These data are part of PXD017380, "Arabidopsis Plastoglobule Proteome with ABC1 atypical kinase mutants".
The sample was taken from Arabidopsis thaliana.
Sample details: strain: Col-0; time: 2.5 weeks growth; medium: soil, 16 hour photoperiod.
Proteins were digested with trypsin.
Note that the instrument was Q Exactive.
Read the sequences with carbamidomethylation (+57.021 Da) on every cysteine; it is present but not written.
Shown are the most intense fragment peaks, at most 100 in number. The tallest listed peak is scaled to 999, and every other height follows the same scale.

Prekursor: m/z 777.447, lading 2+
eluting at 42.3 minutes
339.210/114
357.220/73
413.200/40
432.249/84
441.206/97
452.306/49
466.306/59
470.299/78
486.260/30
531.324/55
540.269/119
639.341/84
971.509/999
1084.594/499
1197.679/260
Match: GVSLLLPT[+27.9949]DVVVADK, probability 0.35
Precursor neutral mass: 1552.879 Da
Assigned peaks: 432.249 -> y4, 531.324 -> y5, 971.509 -> y9, 486.260 -> y9(2+), 1084.594 -> y10, 1197.679 -> y11, 357.220 -> b4, 470.299 -> b5, 339.210 -> b4-H2O, 540.269 -> int. PT[+27.9949]DVV, 639.341 -> int. PT[+27.9949]DVVV